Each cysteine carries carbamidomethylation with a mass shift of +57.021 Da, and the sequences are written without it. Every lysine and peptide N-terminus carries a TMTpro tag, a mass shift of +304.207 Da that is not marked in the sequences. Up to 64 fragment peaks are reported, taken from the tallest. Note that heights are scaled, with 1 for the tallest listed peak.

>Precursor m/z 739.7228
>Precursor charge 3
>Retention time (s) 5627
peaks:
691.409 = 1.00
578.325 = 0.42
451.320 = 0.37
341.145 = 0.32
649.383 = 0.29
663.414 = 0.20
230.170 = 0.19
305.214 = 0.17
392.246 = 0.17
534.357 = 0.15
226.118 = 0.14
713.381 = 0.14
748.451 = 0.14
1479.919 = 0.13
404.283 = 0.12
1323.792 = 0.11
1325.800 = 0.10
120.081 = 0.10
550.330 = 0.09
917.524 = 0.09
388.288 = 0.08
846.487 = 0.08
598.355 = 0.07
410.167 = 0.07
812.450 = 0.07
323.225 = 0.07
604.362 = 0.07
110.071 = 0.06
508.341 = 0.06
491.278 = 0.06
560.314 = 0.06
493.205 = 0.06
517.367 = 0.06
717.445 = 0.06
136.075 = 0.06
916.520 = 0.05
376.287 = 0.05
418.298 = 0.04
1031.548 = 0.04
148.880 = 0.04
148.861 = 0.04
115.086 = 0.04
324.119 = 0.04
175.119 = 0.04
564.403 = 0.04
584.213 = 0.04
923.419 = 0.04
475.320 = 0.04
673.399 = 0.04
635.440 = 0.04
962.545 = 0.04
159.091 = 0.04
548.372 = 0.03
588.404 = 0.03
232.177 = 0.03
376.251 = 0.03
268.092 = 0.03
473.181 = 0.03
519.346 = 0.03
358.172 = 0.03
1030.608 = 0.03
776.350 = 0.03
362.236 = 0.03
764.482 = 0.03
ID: SWLPQDCTLVDM[Oxidation]K (99%)
Formula: C85[13C]14H159N19[15N]4O29S2; Precursor error: -0.0 ppm; Cleavages seen: 9 of 12; Species: Mus musculus; Precursor neutral mass: 2216.147 Da; Stretches of unproven order: P4-Q5, C7-L9
Assignments:
ion	m/z
imm W	159.091
PQ internal	226.118
cleaved tag	305.214
PQD internal	341.145
b1	392.246
y1	451.320
y2-CH4SO	534.357
a2	550.330
b2-H2O	560.314
b2	578.325
y2	598.355
y3-CH4SO	649.383
a3	663.414
b3-H2O	673.399
b3	691.409
y3	713.381
y4-CH4SO	748.451
y4	812.450
b5	916.520
b6	1031.548

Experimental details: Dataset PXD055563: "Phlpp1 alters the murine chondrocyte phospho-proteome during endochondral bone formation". The sample under study is from Mus musculus. Sample details: material: chondrocytes; extract: total protein (unenriched); fraction: 07. Protein cleavage by trypsin. The mass spectrometer used for acquisition was Orbitrap Fusion Lumos.